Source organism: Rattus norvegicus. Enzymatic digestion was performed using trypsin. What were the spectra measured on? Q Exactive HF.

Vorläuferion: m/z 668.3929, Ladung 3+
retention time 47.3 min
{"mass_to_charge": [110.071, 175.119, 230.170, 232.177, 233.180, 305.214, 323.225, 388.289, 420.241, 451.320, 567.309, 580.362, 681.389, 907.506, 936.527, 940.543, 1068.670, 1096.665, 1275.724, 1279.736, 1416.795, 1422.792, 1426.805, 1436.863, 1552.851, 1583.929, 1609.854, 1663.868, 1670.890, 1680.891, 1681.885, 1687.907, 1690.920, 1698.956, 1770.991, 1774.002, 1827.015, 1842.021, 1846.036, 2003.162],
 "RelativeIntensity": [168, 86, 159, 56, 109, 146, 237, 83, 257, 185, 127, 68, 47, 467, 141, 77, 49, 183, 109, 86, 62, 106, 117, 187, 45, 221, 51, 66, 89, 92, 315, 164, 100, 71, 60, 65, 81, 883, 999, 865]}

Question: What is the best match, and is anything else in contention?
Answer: [TMTpro]-DFPK[TMTpro]PTEEK[TMTpro] (very strong, 99%)

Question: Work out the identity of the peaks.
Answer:
305.214	tag ion
420.241	b1
451.320	y1
567.309	b2
580.362	y2
907.506	y5
1068.670	a4
1096.665	b4
1436.863	y7
1552.851	b8
1583.929	y8
2003.162	precursor

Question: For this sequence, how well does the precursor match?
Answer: The computed m/z is 668.3925; the error is therefore +0.6 ppm.

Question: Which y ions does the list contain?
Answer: y1, y2, y5, y7 and y8.

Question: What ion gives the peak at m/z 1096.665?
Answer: The m/z 1096.665 peak is b4, meaning the first 4 residues (DFPK), charge 1+.